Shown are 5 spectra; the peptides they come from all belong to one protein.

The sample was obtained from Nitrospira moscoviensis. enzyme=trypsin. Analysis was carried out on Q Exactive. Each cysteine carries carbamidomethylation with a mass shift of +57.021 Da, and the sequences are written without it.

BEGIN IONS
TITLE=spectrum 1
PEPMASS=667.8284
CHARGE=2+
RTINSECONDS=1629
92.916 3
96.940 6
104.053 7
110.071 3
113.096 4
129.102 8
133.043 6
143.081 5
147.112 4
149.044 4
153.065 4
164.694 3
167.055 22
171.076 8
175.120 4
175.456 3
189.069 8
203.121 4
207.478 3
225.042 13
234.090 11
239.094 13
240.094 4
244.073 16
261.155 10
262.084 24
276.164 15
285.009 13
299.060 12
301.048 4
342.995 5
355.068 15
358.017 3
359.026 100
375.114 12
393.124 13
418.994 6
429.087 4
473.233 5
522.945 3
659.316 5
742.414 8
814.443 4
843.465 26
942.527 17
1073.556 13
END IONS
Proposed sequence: CTMVTLRPDGGK
Certainty: 99%
Ion assignments: imm M 104.05, y1-18 129.10, a1 133.04, y1 147.11, a2 234.09, b2-18 244.07, y3 261.16, b2 262.08, b3-18 375.11, b3 393.12, y5 473.23, p-17^2 659.32, y7 742.41, y8 843.47, y9 942.53, y10 1073.56

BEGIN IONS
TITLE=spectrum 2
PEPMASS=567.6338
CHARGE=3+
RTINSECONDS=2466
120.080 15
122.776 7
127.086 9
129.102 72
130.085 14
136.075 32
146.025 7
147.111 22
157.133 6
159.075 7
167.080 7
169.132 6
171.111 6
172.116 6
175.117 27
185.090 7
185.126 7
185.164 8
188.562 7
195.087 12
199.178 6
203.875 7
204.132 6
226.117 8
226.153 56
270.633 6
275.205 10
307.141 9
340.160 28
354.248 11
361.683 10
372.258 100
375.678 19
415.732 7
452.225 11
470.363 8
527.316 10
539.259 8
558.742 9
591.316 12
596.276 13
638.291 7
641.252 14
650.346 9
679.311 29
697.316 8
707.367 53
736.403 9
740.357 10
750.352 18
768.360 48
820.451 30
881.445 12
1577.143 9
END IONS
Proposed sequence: HGSGLSGTAILGYDPKK
Certainty: 99%
Ion assignments: y1-18 129.10, y1-17 130.09, imm Y 136.08, y1 147.11, AI-28 internal 157.13, GT internal 159.08, GL internal 171.11, AI internal 185.13, b2 195.09, PK internal 226.15, y2 275.21, b8-18^2 340.16, y3-18 354.25, y3 372.26, b9-18^2 375.68, b5 452.23, b6 539.26, b7 596.28, y5 650.35, b8-18 679.31, b8 697.32, y6 707.37, b9-18 750.35, b9 768.36, y7 820.45, b10 881.45

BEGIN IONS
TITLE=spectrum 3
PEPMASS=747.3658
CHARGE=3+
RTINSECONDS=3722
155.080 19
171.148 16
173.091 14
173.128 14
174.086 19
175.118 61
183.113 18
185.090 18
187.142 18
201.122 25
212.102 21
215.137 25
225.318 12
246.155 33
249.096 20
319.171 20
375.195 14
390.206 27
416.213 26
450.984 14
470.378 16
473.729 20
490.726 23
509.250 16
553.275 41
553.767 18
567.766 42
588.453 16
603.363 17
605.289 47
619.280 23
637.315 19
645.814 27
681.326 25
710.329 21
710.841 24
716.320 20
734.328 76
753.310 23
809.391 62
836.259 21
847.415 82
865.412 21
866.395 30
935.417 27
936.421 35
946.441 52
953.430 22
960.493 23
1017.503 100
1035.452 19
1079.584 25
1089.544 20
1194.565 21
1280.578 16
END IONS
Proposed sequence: LGPHVVM[Oxidation]DDATAGLIETEEAR
Certainty: 99%
Ion assignments: GP internal 155.08, AT internal 173.09, y1 175.12, y2 246.16, y3 375.20, b9^2 490.73, b11-18^2 567.77, b6 603.36, y5 605.29, y6-18 716.32, y6 734.33, b16-18^2 809.39, y7 847.42, b8 865.41, y8 960.49, y9 1017.50, b13 1280.58

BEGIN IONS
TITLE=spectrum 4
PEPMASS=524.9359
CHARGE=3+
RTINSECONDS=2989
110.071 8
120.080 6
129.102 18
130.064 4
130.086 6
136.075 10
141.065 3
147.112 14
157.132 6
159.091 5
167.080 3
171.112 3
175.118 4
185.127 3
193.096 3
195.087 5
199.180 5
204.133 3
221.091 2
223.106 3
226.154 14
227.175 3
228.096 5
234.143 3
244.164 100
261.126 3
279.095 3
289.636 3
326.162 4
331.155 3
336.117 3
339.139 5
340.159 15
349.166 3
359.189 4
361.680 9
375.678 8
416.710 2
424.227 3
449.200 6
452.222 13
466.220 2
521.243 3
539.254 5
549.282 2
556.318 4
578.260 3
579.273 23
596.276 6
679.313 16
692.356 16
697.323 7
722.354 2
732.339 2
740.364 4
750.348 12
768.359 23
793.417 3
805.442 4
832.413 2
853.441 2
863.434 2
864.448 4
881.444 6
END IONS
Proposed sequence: HGSGLSGTAILGYDPK
Certainty: 99%
Ion assignments: imm H 110.07, y1-18 129.10, y1-17 130.09, imm Y 136.08, y1 147.11, AI-28 internal 157.13, GL internal 171.11, AI internal 185.13, GY-28 internal 193.10, b2 195.09, IL-28 internal 199.18, GY internal 221.09, y2-18 226.15, IL internal 227.18, y2 244.16, b6-18^2 261.13, YD internal 279.10, b7-18^2 289.64, GYD internal 336.12, b4 339.14, b8-18^2 340.16, b8^2 349.17, y3 359.19, b9-18^2 375.68, a5 424.23, LGYD internal 449.20, b5 452.22, b6-18 521.24, b6 539.25, b7-18 578.26, y5 579.27, b7 596.28, b8-18 679.31, y6 692.36, b8 697.32, a9 740.36, b9-18 750.35, b9 768.36, y7 805.44, b10-18 863.43, b10 881.44

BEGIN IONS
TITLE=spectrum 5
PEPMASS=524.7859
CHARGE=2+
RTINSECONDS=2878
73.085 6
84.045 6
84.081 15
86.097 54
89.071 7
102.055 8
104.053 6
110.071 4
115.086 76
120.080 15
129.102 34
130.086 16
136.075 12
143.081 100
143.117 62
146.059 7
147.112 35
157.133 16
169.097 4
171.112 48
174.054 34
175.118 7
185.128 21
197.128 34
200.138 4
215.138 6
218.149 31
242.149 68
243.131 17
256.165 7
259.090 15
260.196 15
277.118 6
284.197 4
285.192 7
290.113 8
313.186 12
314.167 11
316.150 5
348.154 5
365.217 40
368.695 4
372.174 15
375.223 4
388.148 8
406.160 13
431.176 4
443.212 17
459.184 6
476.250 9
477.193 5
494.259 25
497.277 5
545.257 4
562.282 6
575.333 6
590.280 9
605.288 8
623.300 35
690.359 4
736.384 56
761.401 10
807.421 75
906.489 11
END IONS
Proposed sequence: AAVALEEFAK
Certainty: 99%
Ion assignments: imm E-18 84.05, imm K-17 84.08, imm L/I 86.10, imm E 102.06, a2 115.09, imm F 120.08, y1-18 129.10, y1-17 130.09, b2 143.08, AV-28 internal 143.12, y1 147.11, AL-28 internal 157.13, AV internal 171.11, AL internal 185.13, y2-18 200.14, LE-28 internal 215.14, y2 218.15, b3 242.15, LE internal 243.13, EE internal 259.09, EF internal 277.12, VAL internal 284.20, a4 285.19, b4 313.19, ALE internal 314.17, EFA internal 348.15, y3 365.22, y6^2 368.70, LEE internal 372.17, EEF-18 internal 388.15, EEF internal 406.16, ALEE internal 443.21, y4-18 476.25, EEFA internal 477.19, y4 494.26, y5-18 605.29, y5 623.30, y6 736.38, y7 807.42, y8 906.49

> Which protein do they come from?
Putative 2,3-bisphosphoglycerate-independent phosphoglycerate mutase (apgM, A0A0K2GIS0).

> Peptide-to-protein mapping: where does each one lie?
HGSGLSGTAILGYDPK (54-69), HGSGLSGTAILGYDPKK (54-70), CTMVTLRPDGGK (96-107), LGPHVVMDDATAGLIETEEAR (115-135), AAVALEEFAK (285-294).

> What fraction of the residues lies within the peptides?
60 of 403 residues, which is 15%.